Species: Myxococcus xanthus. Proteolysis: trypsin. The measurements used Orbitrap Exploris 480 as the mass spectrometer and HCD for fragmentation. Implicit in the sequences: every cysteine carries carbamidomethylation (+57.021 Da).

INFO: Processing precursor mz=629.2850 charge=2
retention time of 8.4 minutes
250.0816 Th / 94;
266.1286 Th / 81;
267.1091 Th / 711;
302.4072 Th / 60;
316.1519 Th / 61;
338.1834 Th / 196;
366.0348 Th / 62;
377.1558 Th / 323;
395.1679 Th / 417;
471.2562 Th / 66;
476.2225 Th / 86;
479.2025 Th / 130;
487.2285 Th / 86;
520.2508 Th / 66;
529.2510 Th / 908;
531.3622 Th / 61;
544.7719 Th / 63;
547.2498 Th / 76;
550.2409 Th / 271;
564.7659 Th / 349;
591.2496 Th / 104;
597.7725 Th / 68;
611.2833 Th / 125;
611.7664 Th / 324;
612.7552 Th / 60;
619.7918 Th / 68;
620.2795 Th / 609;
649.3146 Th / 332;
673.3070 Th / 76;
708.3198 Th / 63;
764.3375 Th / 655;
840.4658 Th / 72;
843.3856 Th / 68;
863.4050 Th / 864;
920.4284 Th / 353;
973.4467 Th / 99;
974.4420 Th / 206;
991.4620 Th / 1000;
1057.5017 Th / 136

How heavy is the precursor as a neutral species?
Take the m/z, subtract 1.00728, multiply what remains by 2, and you get 1256.555 Da.

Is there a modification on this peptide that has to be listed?
No, nothing to report.

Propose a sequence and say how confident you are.
EHQVDVACSGR
Est. probability: 99%

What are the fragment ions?
| m/z | ion |
|---|---|
| 479.20 | y4 |
| 550.24 | y5 |
| 649.31 | y6 |
| 764.34 | y7 |
| 863.41 | y8 |
| 991.46 | y9 |
| 564.77 | y10++ |
| 267.11 | b2 |
| 395.17 | b3 |
| 316.15 | y6-H2O++ |
| 973.45 | y9-H2O |
| 974.44 | y9-NH3 |
| 487.23 | y9-H2O++ |
| 377.16 | b3-H2O |
| 476.22 | b4-H2O |
| 591.25 | b5-H2O |
| 620.28 | parent-H2O++ |

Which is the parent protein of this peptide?
histidine kinase (HNV28_06450, A0A7Y4MQZ3), residues 863 to 873 (not unique: other genes encoding it, 1).

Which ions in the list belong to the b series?
b2 and b3.

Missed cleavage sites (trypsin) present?
No missed sites.

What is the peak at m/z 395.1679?
Peak at m/z 395.1679, assigned b3: the first 3 residues (EHQ), charge 1+.